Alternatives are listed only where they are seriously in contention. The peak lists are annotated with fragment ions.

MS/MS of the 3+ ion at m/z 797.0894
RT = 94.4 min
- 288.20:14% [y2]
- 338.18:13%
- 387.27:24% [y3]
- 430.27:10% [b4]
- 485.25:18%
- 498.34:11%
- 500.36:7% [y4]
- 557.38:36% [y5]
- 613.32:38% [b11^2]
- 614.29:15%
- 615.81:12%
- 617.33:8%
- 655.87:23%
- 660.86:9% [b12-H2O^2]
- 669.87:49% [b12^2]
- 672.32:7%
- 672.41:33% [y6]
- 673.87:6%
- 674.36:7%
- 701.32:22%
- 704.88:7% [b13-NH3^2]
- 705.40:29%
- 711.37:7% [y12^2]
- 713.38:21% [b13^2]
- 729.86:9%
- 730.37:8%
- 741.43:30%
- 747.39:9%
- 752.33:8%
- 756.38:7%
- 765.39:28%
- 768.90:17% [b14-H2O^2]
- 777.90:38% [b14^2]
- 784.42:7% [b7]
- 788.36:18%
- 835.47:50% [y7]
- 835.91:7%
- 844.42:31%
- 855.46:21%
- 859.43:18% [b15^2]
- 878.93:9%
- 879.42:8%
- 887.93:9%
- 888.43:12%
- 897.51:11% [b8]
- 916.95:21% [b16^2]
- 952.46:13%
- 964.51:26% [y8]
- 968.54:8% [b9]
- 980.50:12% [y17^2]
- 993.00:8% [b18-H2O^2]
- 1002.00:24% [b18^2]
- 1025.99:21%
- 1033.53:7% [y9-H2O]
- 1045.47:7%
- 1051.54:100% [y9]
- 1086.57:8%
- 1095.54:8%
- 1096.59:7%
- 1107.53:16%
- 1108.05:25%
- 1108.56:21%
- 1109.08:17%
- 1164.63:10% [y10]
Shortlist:
  TKLSPQELAQEISQ[+0.9840]YDGLVIR, 99%
Modified residues: deamidation on Q14
Molecular formula: C105H173N27O36
Explained intensity: 54%
Measured neutral mass: 2388.246 Da

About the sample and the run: Recorded for this sample: organism: acid mine drainage microbial community; material: biofilm; time: time point 0; setting: laboratory bioreactor, 40 °C, aerobic. Proteins were cut into peptides with trypsin. Fragmentation was carried out by CID, with LTQ Orbitrap Velos as the instrument.